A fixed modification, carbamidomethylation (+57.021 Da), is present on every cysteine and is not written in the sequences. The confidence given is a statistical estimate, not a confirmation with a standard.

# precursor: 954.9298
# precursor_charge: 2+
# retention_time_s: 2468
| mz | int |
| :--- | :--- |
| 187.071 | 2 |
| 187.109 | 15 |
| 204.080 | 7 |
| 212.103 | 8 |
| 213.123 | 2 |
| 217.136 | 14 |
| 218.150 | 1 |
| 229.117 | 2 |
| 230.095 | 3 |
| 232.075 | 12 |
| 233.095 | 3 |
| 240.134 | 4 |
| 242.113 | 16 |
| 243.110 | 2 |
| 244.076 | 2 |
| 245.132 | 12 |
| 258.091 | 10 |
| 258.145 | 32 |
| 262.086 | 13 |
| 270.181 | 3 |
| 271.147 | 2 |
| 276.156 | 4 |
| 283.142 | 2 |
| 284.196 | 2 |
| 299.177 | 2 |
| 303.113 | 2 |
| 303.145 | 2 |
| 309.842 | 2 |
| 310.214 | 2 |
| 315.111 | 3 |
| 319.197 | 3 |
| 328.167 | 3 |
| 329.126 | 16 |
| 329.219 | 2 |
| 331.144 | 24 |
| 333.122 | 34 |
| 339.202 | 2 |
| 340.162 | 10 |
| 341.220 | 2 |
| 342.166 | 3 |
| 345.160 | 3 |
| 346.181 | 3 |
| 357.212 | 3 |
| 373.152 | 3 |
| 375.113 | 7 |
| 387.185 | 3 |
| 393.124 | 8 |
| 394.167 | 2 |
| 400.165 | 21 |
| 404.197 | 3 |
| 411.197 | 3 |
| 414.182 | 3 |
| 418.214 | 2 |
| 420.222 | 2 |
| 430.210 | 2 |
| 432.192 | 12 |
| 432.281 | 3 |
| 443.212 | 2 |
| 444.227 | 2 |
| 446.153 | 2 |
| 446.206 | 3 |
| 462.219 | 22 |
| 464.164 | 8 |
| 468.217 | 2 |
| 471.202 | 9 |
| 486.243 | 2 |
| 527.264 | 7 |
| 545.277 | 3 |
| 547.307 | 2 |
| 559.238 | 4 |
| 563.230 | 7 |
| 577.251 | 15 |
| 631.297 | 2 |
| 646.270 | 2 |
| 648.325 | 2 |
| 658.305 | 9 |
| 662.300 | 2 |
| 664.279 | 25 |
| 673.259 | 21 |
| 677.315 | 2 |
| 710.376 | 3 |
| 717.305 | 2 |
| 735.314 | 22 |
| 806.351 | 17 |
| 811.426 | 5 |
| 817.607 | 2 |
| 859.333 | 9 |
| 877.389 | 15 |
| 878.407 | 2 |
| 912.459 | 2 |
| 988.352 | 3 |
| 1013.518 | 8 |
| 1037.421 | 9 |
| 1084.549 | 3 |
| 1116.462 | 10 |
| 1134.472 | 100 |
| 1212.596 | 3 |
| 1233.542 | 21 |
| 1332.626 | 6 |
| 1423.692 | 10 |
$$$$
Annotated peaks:
- 187.071: internal GE
- 204.080: internal CA-CO
- 217.136: a2
- 230.095: internal PC-CO
- 232.075: internal CA
- 233.095: internal MT
- 244.076: internal TC-H2O
- 245.132: b2
- 258.091: internal PC
- 258.145: y2-H2O
- 262.086: internal TC
- 270.181: internal AVV
- 276.156: y2
- 303.113: internal CAA
- 315.111: internal TCA-H2O
- 328.167: b3-H2O
- 329.126: internal PCA
- 331.144: internal CAV
- 333.122: internal TCA
- 346.181: b3
- 375.113: internal MTC-H2O
- 387.185: y3-H2O
- 393.124: internal MTC
- 400.165: internal PCAA
- 430.210: internal CAVV
- 432.192: internal TCAV
- 462.219: y4
- 464.164: internal MTCA
- 471.202: internal PCAAA
- 559.238: b5-H2O
- 577.251: b5
- 646.270: y6-H2O
- 658.305: b6-H2O
- 664.279: y6
- 717.305: y7-H2O
- 735.314: y7
- 806.351: y8
- 877.389: y9
- 1037.421: y10
- 1116.462: y11-H2O
- 1134.472: y11
- 1233.542: y12
Candidate sequences: {"LMTCAVVPCAAASDGEEK": "99%"}
Theoretical neutral mass: 1907.8427 Da
Precursor mass error: +1.2 ppm
Bond coverage: 12 of 17
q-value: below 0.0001
Protein: Abnormal spindle-like microcephaly-associated protein ASH domain-containing protein (LMXM_36_2880, E9AT66)
Precursor neutral mass: 1907.845 Da
Residues the ladder does not order: L1-M2, C4-A5, S13-D14, G15-E16, E17-K18
Apparently also in the isolation window: SVAVEPNQATTTYDLTAK/2 at m/z 954.98, with b2 187.109, y2 218.150, y3 319.197, b4 357.212, y4 432.281, y5 547.307, y6 710.376, y9 1013.518, y10 1084.549

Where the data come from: This one is from Leishmania mexicana MHOM/GT/2001/U1103. Peptides were produced with trypsin as the protease. Acquisition: HCD on Q Exactive.